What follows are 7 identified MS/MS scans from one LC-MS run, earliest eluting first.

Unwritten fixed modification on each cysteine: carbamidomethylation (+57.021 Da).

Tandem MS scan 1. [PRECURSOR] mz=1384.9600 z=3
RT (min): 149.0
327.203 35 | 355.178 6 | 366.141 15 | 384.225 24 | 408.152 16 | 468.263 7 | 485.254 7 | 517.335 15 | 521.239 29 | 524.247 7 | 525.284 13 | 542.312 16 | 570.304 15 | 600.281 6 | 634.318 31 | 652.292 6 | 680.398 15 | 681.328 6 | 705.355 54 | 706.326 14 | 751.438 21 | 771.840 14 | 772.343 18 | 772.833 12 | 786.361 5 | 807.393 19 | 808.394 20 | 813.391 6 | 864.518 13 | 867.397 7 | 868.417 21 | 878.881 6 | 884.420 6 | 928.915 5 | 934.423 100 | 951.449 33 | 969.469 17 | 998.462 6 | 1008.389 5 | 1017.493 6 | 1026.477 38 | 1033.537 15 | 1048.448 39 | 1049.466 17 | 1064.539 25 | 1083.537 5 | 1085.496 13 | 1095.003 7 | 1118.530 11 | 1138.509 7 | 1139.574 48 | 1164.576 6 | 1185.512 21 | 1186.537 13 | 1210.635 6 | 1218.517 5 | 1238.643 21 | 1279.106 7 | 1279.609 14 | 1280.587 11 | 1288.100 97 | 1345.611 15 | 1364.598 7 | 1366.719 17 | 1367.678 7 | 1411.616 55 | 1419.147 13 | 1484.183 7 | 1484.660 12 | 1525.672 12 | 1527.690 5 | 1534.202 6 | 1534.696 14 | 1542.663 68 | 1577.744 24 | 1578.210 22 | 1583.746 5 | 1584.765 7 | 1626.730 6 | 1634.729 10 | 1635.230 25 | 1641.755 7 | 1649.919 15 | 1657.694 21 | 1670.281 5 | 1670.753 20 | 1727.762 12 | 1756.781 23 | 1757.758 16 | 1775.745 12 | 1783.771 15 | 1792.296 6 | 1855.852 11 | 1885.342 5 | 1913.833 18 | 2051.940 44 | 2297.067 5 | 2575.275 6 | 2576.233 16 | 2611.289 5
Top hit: NVLGWQDANSTEFDPTTSHPVVVDMPEHNPGQMGGTMR as its M+1 isotope
Conf.: probable
Modified residues: none; From protein: CTP synthase 1 (CTPS1, P17812)
Annotated peaks: 327.203 [b3]; 384.225 [b4]; 485.254 [LGWQ internal]; 524.247 [PTTSH internal]; 542.312 [a5]; 570.304 [b5]; 652.292 [y6]; 681.328 [b6-NH3]; 706.326 [y13++]; 771.840 [y14++]; 772.343 [y14++ M+1]; 813.391 [b7]; 867.397 [b8-NH3]; 878.881 [y16++]; 884.420 [b8]; 934.423 [y9]; 998.462 [b9]; 1026.477 [y19++]; 1048.448 [y10]; 1085.496 [b10]; 1095.003 [y20++]; 1138.509 [y21++]; 1185.512 [y11]; 1186.537 [b11]; 1279.106 [y24-H2O++]; 1279.609 [y24-H2O++ M+1]; 1288.100 [y24++]; 1345.611 [y25++]; 1411.616 [y13]; 1419.147 [y26++]; 1484.183 [b27++]; 1525.672 [y28-NH3++]; 1534.202 [y28++]; 1534.696 [y28++ M+1]; 1542.663 [y14]; 1634.729 [y30++]; 1635.230 [y30++ M+1]; 1657.694 [y15]; 1727.762 [y32++]; 1756.781 [y16]; 1757.758 [b16-H2O]; 1855.852 [y17]; 2051.940 [y19]; 2297.067 [b21]

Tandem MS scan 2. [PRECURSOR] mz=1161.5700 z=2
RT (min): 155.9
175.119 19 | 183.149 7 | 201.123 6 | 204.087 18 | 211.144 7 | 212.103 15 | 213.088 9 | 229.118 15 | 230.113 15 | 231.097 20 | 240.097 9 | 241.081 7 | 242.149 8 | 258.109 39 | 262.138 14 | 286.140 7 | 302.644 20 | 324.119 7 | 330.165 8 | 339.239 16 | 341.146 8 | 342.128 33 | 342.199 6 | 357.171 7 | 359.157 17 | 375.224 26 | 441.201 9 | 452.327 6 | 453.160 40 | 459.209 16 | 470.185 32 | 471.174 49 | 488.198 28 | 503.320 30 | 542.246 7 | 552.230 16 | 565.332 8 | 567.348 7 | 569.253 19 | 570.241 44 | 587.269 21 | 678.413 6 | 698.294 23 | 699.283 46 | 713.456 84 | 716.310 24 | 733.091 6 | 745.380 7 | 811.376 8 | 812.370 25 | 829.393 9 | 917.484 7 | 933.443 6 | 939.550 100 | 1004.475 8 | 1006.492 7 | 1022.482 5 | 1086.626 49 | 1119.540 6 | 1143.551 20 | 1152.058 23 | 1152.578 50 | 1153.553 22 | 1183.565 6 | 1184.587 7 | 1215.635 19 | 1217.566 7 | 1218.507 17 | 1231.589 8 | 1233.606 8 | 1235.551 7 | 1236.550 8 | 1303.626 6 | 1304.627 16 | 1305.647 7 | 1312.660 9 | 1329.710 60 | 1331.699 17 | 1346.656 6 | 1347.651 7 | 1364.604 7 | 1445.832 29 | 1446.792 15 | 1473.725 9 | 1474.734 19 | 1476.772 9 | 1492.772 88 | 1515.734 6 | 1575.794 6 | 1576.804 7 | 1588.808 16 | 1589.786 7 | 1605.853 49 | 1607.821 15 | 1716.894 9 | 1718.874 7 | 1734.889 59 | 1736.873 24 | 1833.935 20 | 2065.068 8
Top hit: QETEVELYNEFPEPIKLDK as its M+1 isotope
Conf.: probable
Modified residues: none; From protein: Ras-related protein Rab-7a (RAB7A, P51149)
Annotated peaks: 183.149 [PI-CO internal]; 201.123 [EV-CO internal]; 211.144 [PI internal]; 213.088 [ET-H2O internal]; 229.118 [EV internal]; 230.113 [a2]; 231.097 [ET internal]; 240.097 [b2-H2O]; 241.081 [b2-NH3]; 258.109 [b2]; 262.138 [y2]; 330.165 [TEV internal]; 339.239 [PIK internal]; 341.146 [b3-H2O]; 342.128 [b3-NH3]; 359.157 [b3]; 375.224 [y3]; 459.209 [ETEV internal]; 470.185 [b4-H2O]; 471.174 [b4-NH3]; 488.198 [b4]; 503.320 [y4]; 565.332 [PEPIK internal]; 567.348 [PIKLD internal]; 569.253 [b5-H2O]; 570.241 [b5-NH3]; 587.269 [b5]; 698.294 [b6-H2O]; 699.283 [b6-NH3]; 713.456 [y6]; 716.310 [b6]; 811.376 [b7-H2O]; 812.370 [b7-NH3]; 829.393 [b7]; 917.484 [y15++]; 939.550 [y8]; 1086.626 [y9]; 1152.578 [precursor-NH3++]; 1218.507 [b10-NH3]; 1235.551 [b10]; 1236.550 [b10 M+1]; 1329.710 [y11]; 1364.604 [b11-H2O]; 1492.772 [y12]; 1605.853 [y13]; 1716.894 [y14-H2O]; 1734.889 [y14]

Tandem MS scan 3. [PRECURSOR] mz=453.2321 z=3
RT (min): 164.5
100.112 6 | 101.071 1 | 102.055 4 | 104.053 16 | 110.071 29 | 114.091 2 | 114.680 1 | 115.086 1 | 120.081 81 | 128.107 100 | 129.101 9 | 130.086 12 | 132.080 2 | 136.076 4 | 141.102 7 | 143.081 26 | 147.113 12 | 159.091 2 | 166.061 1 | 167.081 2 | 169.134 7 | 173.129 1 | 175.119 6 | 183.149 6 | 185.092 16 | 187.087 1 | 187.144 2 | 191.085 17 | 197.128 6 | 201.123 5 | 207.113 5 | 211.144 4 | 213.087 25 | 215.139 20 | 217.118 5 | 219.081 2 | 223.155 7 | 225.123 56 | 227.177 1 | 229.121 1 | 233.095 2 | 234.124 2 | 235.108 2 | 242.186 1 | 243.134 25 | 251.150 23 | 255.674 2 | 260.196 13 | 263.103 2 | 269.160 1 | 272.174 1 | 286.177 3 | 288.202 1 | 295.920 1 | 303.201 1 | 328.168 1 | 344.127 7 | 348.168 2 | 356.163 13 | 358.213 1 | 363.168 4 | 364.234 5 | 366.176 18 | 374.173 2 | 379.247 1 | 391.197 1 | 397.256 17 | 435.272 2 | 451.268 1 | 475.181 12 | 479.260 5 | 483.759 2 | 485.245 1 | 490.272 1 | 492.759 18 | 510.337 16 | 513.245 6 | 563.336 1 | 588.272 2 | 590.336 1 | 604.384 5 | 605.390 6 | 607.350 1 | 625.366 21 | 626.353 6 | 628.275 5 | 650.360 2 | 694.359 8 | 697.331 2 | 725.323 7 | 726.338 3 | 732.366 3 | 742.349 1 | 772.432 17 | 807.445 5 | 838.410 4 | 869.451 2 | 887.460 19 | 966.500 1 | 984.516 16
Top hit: [Acetyl]-ISMPDFDLHLK
Conf.: confident
Modified residues: acetylation on the N-terminus; Mass error: -0.2 ppm; From protein: Neuroblast differentiation-associated protein AHNAK (AHNAK, Q09666)
Annotated peaks: 104.053 [imm. M]; 110.071 [imm. H]; 120.081 [imm. F]; 128.107 [a1]; 129.101 [y1-H2O]; 130.086 [y1-NH3]; 147.113 [y1]; 185.092 [PD-CO internal]; 191.085 [SM-CO internal]; 213.087 [PD internal]; 215.139 [a2]; 219.081 [SM internal]; 223.155 [LH-CO internal]; 225.123 [b2-H2O]; 235.108 [DF-CO internal]; 242.186 [y2-H2O]; 243.134 [b2]; 251.150 [LH internal]; 255.674 [y4++]; 260.196 [y2]; 263.103 [DF internal]; 344.127 [MPD internal]; 356.163 [b3-H2O]; 364.234 [LHL internal]; 366.176 [DLH internal]; 374.173 [b3]; 379.247 [y3-H2O]; 397.256 [y3]; 475.181 [PDFD internal]; 479.260 [DLHL internal]; 483.759 [y8-H2O++]; 492.759 [y8++]; 510.337 [y4]; 513.245 [FDLH internal]; 607.350 [y5-H2O]; 625.366 [y5]; 725.323 [PDFDLH internal]; 772.432 [y6]; 869.451 [y7-H2O]; 887.460 [y7]; 966.500 [y8-H2O]; 984.516 [y8]

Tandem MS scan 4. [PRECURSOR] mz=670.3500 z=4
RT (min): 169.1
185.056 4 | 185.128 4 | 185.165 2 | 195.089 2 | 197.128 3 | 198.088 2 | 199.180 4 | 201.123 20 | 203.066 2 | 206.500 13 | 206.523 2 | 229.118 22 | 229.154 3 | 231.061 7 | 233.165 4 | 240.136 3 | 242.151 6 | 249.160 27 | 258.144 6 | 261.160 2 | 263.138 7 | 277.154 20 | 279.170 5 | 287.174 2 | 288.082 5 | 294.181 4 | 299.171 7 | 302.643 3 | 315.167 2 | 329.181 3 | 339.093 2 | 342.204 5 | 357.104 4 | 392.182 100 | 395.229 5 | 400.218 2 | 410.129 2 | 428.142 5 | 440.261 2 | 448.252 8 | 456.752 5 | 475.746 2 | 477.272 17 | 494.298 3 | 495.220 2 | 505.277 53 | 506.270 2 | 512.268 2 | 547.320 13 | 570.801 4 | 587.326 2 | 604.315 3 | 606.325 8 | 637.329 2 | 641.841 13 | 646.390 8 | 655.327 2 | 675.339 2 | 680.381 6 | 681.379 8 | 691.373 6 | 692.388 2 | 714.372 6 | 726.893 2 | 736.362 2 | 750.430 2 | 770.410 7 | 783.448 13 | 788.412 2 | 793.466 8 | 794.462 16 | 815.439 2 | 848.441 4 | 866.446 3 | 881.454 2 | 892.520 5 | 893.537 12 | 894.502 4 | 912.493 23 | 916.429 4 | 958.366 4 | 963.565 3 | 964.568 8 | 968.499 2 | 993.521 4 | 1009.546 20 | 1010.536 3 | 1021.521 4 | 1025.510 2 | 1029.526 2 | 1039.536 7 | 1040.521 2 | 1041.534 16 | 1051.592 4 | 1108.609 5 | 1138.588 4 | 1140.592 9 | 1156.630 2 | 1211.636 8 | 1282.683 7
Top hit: LGQFLGHQSAVSAVAAVEEHVVSVSR as its M+1 isotope
Conf.: probable
Modified residues: none; From protein: Telomerase protein component 1 (TEP1, Q99973)
Annotated peaks: 240.136 [SAV-H2O internal]; 242.151 [AVA internal]; 258.144 [SAV internal]; 299.171 [b3]; 329.181 [AVSA internal]; 448.252 [y4]; 456.752 [y8++]; 475.746 [b9-H2O++]; 495.220 [VEEH internal]; 512.268 [y9-H2O++]; 547.320 [y5]; 570.801 [y10++]; 604.315 [b12-H2O++]; 606.325 [y11++]; 641.841 [y12++]; 646.390 [y6]; 691.373 [y13++]; 726.893 [y14++]; 770.410 [y15++]; 783.448 [y7]; 881.454 [b8]; 912.493 [y8]; 968.499 [b9]; 1021.521 [b10-H2O]; 1039.536 [b10]; 1041.534 [y9]; 1138.588 [b11]; 1140.592 [y10]; 1211.636 [y11]; 1282.683 [y12]

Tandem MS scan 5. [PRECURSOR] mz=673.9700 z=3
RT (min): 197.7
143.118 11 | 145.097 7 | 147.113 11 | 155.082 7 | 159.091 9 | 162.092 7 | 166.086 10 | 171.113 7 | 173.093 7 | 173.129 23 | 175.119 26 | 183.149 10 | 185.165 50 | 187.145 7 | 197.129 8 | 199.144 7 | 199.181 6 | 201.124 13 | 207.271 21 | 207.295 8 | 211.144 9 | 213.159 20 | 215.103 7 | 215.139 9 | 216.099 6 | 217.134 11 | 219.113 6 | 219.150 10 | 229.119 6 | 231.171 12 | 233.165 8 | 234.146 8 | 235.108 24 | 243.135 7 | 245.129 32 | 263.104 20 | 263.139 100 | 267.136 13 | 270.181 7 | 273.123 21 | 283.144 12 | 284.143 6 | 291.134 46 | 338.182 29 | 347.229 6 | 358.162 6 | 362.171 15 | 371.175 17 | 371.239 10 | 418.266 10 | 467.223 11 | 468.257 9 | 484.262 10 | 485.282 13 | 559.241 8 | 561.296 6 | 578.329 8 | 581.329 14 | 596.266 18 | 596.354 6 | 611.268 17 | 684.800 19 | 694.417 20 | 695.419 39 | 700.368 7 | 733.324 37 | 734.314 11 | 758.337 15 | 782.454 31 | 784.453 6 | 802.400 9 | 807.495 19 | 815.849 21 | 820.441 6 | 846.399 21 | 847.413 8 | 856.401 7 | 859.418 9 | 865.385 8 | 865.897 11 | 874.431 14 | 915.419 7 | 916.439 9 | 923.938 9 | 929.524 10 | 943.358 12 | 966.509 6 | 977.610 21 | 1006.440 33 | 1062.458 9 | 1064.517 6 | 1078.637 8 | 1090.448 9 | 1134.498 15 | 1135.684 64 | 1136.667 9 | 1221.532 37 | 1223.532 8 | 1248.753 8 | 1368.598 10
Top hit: [Acetyl]-TFVDFFSQCLHEEYR
Conf.: confident
Modified residues: acetylation on the N-terminus; Mass error: +2.4 ppm; From protein: Very-long-chain 3-oxoacyl-CoA reductase (HSD17B12, Q53GQ0)
Annotated peaks: 175.119 [y1]; 263.139 [a2]; 273.123 [b2-H2O]; 291.134 [b2]; 338.182 [y2]; 358.162 [y5-H2O++]; 362.171 [FVD internal]; 467.223 [y3]; 559.241 [y8-NH3++]; 596.266 [y4]; 611.268 [y9++]; 684.800 [y10++]; 733.324 [y5]; 758.337 [y11++]; 815.849 [y12++]; 865.385 [y13++]; 1006.440 [y7]; 1134.498 [y8]; 1221.532 [y9]; 1368.598 [y10]

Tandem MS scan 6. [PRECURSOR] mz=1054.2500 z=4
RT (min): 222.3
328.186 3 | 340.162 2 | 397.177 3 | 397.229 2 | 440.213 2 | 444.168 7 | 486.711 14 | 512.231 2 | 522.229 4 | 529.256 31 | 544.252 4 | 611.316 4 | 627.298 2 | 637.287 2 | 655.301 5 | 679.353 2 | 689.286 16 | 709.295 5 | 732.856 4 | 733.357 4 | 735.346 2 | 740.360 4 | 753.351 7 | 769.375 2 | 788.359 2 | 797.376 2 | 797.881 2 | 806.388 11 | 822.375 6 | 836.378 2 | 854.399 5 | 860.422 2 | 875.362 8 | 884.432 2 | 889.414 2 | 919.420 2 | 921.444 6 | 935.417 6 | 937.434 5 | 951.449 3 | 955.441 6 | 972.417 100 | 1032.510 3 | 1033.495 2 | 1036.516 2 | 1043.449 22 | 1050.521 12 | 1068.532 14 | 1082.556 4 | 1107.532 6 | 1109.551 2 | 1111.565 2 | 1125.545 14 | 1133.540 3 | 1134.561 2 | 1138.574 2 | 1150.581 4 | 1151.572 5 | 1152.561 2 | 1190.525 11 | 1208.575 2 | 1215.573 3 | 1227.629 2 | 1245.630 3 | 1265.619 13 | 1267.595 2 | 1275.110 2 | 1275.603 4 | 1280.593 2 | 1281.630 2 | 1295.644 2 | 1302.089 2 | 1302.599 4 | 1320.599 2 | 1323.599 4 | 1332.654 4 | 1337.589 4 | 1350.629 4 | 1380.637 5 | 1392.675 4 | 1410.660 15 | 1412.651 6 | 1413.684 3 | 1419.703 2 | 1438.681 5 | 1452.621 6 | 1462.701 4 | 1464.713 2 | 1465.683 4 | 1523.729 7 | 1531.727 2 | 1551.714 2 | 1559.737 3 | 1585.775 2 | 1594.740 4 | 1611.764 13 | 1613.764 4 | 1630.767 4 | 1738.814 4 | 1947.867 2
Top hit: ESVNSHVTTLGPQNFPANDKEPWLVDFFAPWCPPCR as its M+1 isotope
Conf.: probable
Alternative assignments: ESVNSHVTTLGPQNFPAN[Deamidated]DKEPWLVDFFAPWCPPCR (unlikely)
Deamidation and a 13C precursor both add about 1 Da.
Modified residues: only the fixed ones; From protein: DnaJ homolog subfamily C member 10 (DNAJC10, Q8IXB1)
Annotated peaks (first sequence): 328.186 [LVD internal]; 340.162 [PQN internal]; 444.168 [PWC internal]; 486.711 [y7++]; 512.231 [y4-NH3]; 522.229 [y8++]; 529.256 [y4]; 611.316 [PWLVD internal]; 655.301 [PANDKE internal]; 689.286 [y5]; 732.856 [b14++]; 733.357 [b14++ M+1]; 735.346 [b7-H2O]; 753.351 [b7]; 797.376 [b15-H2O++]; 797.881 [b15-NH3++]; 806.388 [b15++]; 836.378 [b8-H2O]; 854.399 [b8]; 875.362 [y6]; 937.434 [b9-H2O]; 955.441 [b9]; 972.417 [y7]; 1043.449 [y8]; 1050.521 [b10-H2O]; 1068.532 [b10]; 1107.532 [b11-H2O]; 1125.545 [b11]; 1133.540 [b21++]; 1190.525 [y9]; 1208.575 [y19-H2O++]; 1275.110 [b23++]; 1275.603 [b23++ M+1]; 1332.654 [b13-H2O]; 1337.589 [y10]; 1438.681 [b26++]; 1452.621 [y11]; 1464.713 [b14]; 1551.714 [y12]; 1585.775 [b28++]; 1594.740 [b15-NH3]; 1611.764 [b15]; 1947.867 [y15]

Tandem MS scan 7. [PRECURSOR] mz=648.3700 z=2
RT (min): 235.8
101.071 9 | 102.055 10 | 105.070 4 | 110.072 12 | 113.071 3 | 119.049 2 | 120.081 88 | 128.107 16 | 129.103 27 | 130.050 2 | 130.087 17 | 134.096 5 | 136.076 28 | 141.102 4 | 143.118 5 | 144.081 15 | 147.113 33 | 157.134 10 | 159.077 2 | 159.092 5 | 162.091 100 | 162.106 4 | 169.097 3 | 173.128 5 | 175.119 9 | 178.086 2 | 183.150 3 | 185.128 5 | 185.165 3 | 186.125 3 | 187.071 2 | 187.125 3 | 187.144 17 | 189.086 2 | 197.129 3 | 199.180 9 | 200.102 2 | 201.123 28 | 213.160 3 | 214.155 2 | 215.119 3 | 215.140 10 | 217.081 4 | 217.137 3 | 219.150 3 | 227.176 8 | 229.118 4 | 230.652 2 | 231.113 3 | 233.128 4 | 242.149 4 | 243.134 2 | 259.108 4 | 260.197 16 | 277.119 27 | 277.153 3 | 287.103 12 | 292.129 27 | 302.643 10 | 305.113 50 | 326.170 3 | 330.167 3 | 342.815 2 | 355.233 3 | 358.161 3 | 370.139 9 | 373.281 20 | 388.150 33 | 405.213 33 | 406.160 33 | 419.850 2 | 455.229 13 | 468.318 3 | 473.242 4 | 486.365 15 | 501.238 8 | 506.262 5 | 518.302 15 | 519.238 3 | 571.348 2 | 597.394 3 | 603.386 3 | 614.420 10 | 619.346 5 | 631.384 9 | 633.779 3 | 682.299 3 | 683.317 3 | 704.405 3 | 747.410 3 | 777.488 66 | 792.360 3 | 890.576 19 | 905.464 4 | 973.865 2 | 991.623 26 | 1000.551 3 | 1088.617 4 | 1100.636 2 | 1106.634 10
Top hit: [Acetyl]-FDTIYQILLK
Conf.: confident
Modified residues: acetylation on the N-terminus; Mass error: +6.3 ppm; From protein: E3 ubiquitin/ISG15 ligase TRIM25 (TRIM25, Q14258)
Annotated peaks: 101.071 [imm. Q]; 120.081 [imm. F]; 129.103 [y1-H2O]; 130.087 [y1-NH3]; 136.076 [imm. Y]; 147.113 [y1]; 162.091 [a1]; 187.144 [TI-CO internal]; 189.086 [DT-CO internal]; 197.129 [TI-H2O internal]; 199.180 [IL-CO internal]; 214.155 [QI-CO internal]; 215.140 [TI internal]; 217.081 [DT internal]; 227.176 [IL internal]; 242.149 [QI internal]; 260.197 [y2]; 277.119 [a2]; 277.153 [IY internal]; 287.103 [b2-H2O]; 292.129 [YQ internal]; 305.113 [b2]; 330.167 [DTI internal]; 355.233 [QIL internal]; 373.281 [y3]; 388.150 [b3-H2O]; 405.213 [IYQ internal]; 406.160 [b3]; 468.318 [QILL internal]; 486.365 [y4]; 501.238 [b4-H2O]; 506.262 [TIYQ internal]; 519.238 [b4]; 597.394 [y5-NH3]; 614.420 [y5]; 682.299 [b5]; 777.488 [y6]; 792.360 [b6-H2O]; 890.576 [y7]; 991.623 [y8]; 1106.634 [y9]

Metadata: Sample source (organism): Homo sapiens. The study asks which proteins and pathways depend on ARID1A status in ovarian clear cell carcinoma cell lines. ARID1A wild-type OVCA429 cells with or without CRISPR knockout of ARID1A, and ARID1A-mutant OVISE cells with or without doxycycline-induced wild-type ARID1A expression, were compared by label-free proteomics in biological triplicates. Sample conditions: strain: OVISE; material: cultured cells; genotype: ARID1A mutant with tet-inducible wild-type ARID1A; treatment: doxycycline (ARID1A induction); dose: 1 µg/ml; time: 96 h; medium: RPMI 1640 with 10% fetal calf serum. The digest was prepared with trypsin. Fragmentation | HCD.